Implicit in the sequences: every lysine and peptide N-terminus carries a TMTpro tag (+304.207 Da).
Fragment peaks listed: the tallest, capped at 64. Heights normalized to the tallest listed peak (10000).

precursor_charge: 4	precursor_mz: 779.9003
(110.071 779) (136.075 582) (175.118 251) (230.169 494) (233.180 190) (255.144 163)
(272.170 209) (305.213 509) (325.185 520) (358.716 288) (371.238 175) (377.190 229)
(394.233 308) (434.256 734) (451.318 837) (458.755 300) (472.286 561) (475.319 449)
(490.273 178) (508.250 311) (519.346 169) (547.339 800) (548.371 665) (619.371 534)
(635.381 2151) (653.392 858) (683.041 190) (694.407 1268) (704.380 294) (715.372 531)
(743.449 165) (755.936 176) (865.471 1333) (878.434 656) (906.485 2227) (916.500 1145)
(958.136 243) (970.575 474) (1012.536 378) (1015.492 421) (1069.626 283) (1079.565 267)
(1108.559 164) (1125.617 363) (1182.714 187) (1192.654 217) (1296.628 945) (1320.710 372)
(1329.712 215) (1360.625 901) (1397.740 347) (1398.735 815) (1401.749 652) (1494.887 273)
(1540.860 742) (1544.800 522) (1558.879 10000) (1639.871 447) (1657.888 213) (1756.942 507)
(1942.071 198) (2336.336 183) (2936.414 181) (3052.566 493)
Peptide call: AVSGPAEYLQHSIVPTM(+15.99)HYQDSLPR
P(correct): 0.80
Next best: AVSGPAEYLQHSIVP(+15.99)TMHYQDSLPR, probability 0.20
Source protein: Carnitine O-palmitoyltransferase 2, mitochondrial (Cpt2, P52825)
Precursor neutral mass: 3115.572 Da
Marked peaks (first sequence): 110.071 immonium H; 136.075 immonium Y; 175.118 y1; 255.144 y2-17; 272.170 y2; 305.213 whole tag; 472.286 y4; 475.319 b2; 508.250 y8^2+; 619.371 b4; 715.372 y6; 878.434 y7; 916.500 b7; 1015.492 y8; 1079.565 b8; 1192.654 b9; 1296.628 y11-64; 1320.710 b10; 1360.625 y11; 1544.800 b12; 1639.871 b13-18; 1657.888 b13; 1756.942 b14

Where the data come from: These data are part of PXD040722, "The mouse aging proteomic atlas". The analysed material came from Mus musculus. The sample: strain: C57BL/6J; genotype: wild type; mixed in run: ages 6, 15, 24 and 30 months. The proteins underwent trypsin digestion. MS/MS acquired on Orbitrap Fusion Lumos.